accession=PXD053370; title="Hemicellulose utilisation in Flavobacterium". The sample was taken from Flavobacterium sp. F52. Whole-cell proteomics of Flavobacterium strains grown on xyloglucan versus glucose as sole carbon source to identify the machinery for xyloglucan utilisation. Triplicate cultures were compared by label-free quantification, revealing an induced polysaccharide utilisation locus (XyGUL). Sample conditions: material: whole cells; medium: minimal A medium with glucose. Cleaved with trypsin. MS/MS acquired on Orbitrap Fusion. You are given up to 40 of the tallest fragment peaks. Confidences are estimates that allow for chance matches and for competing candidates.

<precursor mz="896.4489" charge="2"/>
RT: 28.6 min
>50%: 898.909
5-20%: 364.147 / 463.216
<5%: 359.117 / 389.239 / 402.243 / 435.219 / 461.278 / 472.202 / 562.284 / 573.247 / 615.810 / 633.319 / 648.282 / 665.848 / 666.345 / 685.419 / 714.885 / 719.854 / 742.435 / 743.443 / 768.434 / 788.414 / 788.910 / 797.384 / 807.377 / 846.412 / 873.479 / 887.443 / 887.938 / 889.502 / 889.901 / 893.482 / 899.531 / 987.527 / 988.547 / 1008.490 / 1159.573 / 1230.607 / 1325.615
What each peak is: 389.239 -> y(3), 685.419 -> y(6), 742.435 -> y(7), 873.479 -> y(8), 987.527 -> y(9), 1159.573 -> y(11), 1230.607 -> y(12), 615.810 -> y(12)^2, 714.885 -> y(14)^2, 788.414 -> y(15)^2, 364.147 -> b(3), 463.216 -> b(4), 562.284 -> b(5), 633.319 -> b(6), 435.219 -> a(4), 887.443 -> p-18^2, 887.938 -> p-17^2, 788.910 -> y(15)^2 isotope
Best match: TDFVVAGDNMGPAKLEK
Confidence: 99%
PTMs: none
Calculated mass: 1790.8873 Da
Share of listed intensity explained: 24%
Backbone bonds with an ion: 10 of 16
Source protein: DNA ligase (ligA, A0ABY0LRL3)
Location: 630-646
Order not fixed by the main ion series: T1-D2, G7-D8, P12-K14, L15-K17